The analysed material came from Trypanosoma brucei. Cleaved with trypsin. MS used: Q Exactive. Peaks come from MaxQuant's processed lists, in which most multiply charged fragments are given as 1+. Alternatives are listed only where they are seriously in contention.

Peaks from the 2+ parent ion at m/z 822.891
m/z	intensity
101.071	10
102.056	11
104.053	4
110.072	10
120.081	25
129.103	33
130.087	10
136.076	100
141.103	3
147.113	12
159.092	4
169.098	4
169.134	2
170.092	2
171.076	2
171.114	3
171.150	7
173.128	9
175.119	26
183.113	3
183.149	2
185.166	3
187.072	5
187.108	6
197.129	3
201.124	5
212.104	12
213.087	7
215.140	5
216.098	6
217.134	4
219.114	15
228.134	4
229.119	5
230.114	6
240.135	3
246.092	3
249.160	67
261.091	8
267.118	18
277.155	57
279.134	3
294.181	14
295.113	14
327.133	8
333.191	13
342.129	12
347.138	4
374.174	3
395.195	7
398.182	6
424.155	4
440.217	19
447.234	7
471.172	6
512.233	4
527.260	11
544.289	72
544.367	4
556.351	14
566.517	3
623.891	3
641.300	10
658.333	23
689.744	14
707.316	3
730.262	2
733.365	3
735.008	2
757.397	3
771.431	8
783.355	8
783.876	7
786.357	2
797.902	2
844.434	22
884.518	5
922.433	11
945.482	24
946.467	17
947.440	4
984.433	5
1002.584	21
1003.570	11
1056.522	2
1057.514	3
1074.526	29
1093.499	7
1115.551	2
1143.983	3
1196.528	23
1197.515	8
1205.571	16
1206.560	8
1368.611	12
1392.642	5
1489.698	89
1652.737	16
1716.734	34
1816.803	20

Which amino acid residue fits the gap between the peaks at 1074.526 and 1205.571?
The residue matching the gap of 131.045 is methionine (M), residue mass 131.040.

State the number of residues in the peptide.
Residue count: 13.

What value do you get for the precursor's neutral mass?
Applying (m/z − 1.00728) × 2 yields 1643.767 Da.

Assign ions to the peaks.
y1 (147.113) | y2 (333.191) | y3 (447.234) | y4 (544.289) | y5 (658.333) | y6 (757.397) | y7 (844.434) | y8 (945.482) | y9 (1074.526) | y10 (1205.571) | y11 (1368.611) | b2 (277.155) | b3 (440.217) | y1-H2O (129.103) | y1-NH3 (130.087) | y4-NH3 (527.260) | y5-NH3 (641.300) | y9-H2O (1056.522) | a2 (249.160) | internal SV-H2O (169.098) | internal SV (187.108) | internal NP (212.104) | internal ME (261.091) | internal YM-CO (267.118) | internal YM (295.113) | internal YY (327.133) | internal PNW (398.182) | internal YME (424.155) | immonium E (102.056) | immonium M (104.053) | immonium Y (136.076) | immonium W (159.092)

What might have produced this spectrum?
LYYMETSVNPNWK - 99%

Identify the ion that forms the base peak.
The ion immonium Y gives the peak at m/z 136.076; it corresponds to the immonium ion of tyrosine.

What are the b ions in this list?
b2 and b3.

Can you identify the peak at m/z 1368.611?
Peak at m/z 1368.611, assigned y11: the last 11 residues (YMETSVNPNWK), charge 1+.